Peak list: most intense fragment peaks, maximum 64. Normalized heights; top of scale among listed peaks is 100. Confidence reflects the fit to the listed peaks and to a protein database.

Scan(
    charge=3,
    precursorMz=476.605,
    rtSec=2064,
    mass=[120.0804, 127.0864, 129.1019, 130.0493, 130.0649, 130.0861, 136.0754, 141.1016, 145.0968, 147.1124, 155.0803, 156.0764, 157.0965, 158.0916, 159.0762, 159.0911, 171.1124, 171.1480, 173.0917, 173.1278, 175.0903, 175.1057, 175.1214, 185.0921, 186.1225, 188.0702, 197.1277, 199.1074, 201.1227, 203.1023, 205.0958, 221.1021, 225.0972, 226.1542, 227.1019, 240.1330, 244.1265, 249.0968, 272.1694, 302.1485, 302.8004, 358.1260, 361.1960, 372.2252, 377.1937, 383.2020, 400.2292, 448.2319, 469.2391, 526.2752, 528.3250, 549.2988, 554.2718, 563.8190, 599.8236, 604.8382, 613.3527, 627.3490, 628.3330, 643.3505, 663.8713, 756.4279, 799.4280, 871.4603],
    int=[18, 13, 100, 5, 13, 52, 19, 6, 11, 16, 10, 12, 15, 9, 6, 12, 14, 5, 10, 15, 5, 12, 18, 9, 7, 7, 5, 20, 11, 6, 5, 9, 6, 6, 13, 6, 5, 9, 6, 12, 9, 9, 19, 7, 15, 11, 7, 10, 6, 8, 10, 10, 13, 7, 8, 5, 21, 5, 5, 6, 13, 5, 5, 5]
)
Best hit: TTVVRDLDRPGAK
Match confidence: high
Competing matches: n/a
Modified residues: none
Molecular formula: C60H106N20O20
Monoisotopic mass: 1426.7892 Da
Intensity explained: 38%
Bonds covered: 9 of 12
Measured neutral mass: 1426.793 Da
Residues the ladder does not order: V4-R5, P10-A12
Explained peaks:
| m/z | ion |
|---|---|
| 129.1019 | y1-H2O |
| 130.0861 | y1-NH3 |
| 147.1124 | y1 |
| 175.1057 | a2 |
| 185.0921 | b2-H2O |
| 201.1227 | y2-NH3 |
| 203.1023 | b2 |
| 372.2252 | y4 |
| 528.3250 | y5 |
| 563.8190 | y10^2 |
| 604.8382 | y11-NH3^2 |
| 613.3527 | y11^2 |
| 643.3505 | y6 |
| 663.8713 | y12^2 |
| 756.4279 | y7 |
| 871.4603 | y8 |

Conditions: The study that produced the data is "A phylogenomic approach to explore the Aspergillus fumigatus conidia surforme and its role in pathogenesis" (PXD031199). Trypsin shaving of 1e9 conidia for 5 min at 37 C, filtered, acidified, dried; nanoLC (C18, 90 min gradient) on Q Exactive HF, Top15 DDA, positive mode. Sample conditions: material: conidial surface peptides (trypsin shaving); medium: potato dextrose agar. The proteins underwent trypsin digestion. Spectra were acquired on Q Exactive HF.